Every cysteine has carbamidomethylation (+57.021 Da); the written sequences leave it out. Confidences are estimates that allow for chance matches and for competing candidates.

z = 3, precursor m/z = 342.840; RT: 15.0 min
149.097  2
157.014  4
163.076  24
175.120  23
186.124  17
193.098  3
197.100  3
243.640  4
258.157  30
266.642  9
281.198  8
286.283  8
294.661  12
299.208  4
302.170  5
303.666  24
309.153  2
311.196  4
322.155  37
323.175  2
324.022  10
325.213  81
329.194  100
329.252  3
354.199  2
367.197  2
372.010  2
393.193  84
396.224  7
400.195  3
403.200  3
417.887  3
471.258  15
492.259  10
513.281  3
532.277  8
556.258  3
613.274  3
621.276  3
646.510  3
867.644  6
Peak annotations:
* 175.120 = y1 +R
* 322.155 = y2 +M[Oxidation]
* 393.193 = y3 +A
* 197.100 = y3 2+
* 556.258 = y4 +Y
* 613.274 = y5 +G
* 186.124 = b2 +GK
* 299.208 = b3 +L
* 471.258 = b5 +DG
* 258.157 = y2-CH4SO
* 329.194 = y3-CH4SO
* 492.259 = y4-CH4SO
* 281.198 = b3-H2O
* 396.224 = b4-H2O
* 309.153 = b6-NH3 2+
Best hit: GKLDGYAM[Oxidation]R
Posterior probability: 0.99
Not ruled out: none in contention
Molecular formula: C43H71N13O14S | Calculated mass: 1025.4964 Da | Backbone bonds with an ion: 7 of 8 | Residues whose order the peaks leave open: G1-K2

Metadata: The sample: extract: SP3 protein extraction, tryptic peptides. The proteins underwent trypsin digestion. Source instrument: Q Exactive.